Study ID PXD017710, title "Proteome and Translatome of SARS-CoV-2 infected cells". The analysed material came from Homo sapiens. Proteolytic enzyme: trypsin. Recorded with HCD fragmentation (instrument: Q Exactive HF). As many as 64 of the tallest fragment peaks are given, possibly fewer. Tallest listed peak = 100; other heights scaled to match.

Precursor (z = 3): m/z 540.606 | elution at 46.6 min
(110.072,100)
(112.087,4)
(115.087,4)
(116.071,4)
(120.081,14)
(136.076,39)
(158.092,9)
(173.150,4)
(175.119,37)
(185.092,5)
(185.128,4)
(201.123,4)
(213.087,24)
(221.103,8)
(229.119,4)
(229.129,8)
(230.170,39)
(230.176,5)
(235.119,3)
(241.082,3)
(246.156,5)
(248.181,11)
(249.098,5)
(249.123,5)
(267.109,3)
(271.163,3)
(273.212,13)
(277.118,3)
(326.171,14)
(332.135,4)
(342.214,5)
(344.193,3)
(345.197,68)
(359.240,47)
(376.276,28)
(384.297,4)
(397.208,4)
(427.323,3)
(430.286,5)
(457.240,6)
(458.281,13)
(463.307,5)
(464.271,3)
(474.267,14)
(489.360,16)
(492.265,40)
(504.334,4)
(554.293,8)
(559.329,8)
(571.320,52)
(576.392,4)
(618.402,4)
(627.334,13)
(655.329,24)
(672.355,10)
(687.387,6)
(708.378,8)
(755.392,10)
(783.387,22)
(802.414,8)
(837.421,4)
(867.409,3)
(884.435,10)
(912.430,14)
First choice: [TMT6plex]-N[Deamidated]FYQEHPDLAR (confident)
PTMs: a TMT 6/10/11-plex tag on the N-terminus and deamidation on N1 | Chemical formula: C70[13C]4H107N18[15N]O22 | Calculated monoisotopic mass: 1618.7943 Da | Explained intensity: 78% | Bonds covered: 10 of 10 | Source protein: Probable ATP-dependent RNA helicase DDX5 (DDX5, P17844) | Location: 57-67 | Species: Homo sapiens | Measured neutral mass: 1618.796 Da | Order not fixed by the main ion series: none
Matched peaks: imm(H) at 110.072; imm(R-NH3) at 112.087; imm(F) at 120.081; imm(Y) at 136.076; y1-NH3+ at 158.092; y1+ at 175.119; internal PD-CO at 185.092; internal LA at 185.128; internal DL-CO at 201.123; internal PD at 213.087; internal DL at 229.119; y2-NH3+ at 229.129; cleaved tag at 230.170; internal HP at 235.119; y2+ at 246.156; internal EH-H2O at 249.098; internal EH at 267.109; internal PDL at 326.171; y3-NH3+ at 342.214; b1+ at 345.197; y3+ at 359.240; internal PDLA at 397.208; y4-NH3+ at 457.240; a2+ at 464.271; y4+ at 474.267; b2+ at 492.265; y5-NH3+ at 554.293; y5+ at 571.320; a3+ at 627.334; b3+ at 655.329; y6+ at 708.378; a4+ at 755.392; b4+ at 783.387; y7+ at 837.421; a5+ at 884.435; b5+ at 912.430